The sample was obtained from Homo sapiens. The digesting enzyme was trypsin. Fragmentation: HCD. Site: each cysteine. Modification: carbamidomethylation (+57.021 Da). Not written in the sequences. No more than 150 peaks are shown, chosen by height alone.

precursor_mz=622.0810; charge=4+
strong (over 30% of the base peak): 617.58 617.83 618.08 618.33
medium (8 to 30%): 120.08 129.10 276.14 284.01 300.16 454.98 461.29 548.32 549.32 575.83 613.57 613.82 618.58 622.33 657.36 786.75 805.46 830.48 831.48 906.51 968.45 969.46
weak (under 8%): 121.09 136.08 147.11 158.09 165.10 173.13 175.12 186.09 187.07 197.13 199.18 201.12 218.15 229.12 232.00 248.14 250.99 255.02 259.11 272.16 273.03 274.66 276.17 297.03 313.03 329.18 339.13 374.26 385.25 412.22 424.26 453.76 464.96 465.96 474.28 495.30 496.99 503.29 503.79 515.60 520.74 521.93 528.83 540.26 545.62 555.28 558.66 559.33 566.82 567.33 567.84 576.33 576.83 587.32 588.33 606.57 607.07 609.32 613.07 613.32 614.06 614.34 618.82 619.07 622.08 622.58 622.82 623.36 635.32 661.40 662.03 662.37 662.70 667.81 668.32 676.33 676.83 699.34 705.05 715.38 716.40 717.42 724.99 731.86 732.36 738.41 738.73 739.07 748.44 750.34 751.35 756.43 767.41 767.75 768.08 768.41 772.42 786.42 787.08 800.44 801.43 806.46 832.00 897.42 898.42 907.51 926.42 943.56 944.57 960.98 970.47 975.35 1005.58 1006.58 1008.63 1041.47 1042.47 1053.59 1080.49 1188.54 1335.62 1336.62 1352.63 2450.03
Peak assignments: y1 +R at 175.12 | y3 +AK at 374.26 | y4 +S at 461.29 | y5 +S at 548.32 | y5++ at 274.66 | y6 +L at 661.40 | y7 +S at 748.44 | y8 +G at 805.46 | y9 +T at 906.51 | y9++ at 453.76 | y10 +V at 1005.58 | y10++ at 503.29 | y18+++ at 662.03 | y21+++ +STQ at 767.41 | y22+++ +G at 786.42 | b2 +QG at 186.09 | b12 at 1352.63 | b10-NH3 at 1041.47 | b10-H2O++ at 520.74 | b11-NH3 at 1188.54 | b12-NH3 at 1335.62 | b12-H2O++ at 667.81 | b13-H2O++ at 731.86 | b18-NH3++ at 960.98 | a2 at 158.09 | p-H2O++++ at 617.58 | p-NH3++++ at 617.83 | p++++ at 622.08 | internal-VT-CO at 173.13 | internal-VT at 201.12 | internal-LD at 229.12 | imm F at 120.08 | imm F iso1 at 121.09 | y5 iso1 at 549.32 | p-NH3++++ iso1 at 618.08 | p-NH3++++ iso2 at 618.33 | p-NH3++++ iso3 at 618.58 | p++++ iso1 at 622.33 | p++++ iso2 at 622.58 | p++++ iso3 at 622.82 | b12-H2O++ iso1 at 668.32 | b13-H2O++ iso1 at 732.36 | y21+++ iso1 at 767.75 | y21+++ iso2 at 768.08 | y21+++ iso3 at 768.41 | y8 iso1 at 806.46 | y9 iso1 at 907.51 | y10 iso1 at 1006.58 | b10-NH3 iso1 at 1042.47 | b12-NH3 iso1 at 1336.62
Call: QGSTQGRLDDFFKVTGSLSSAKR (prob. 99%)
Modified residues: none
Molecular formula: C106H173N33O36
Calculated mass: 2484.2721 Da
Protein: Flap endonuclease 1 (FEN1, P39748)
Location: 333-355
Organism: Homo sapiens
Observed mass: 2484.295 Da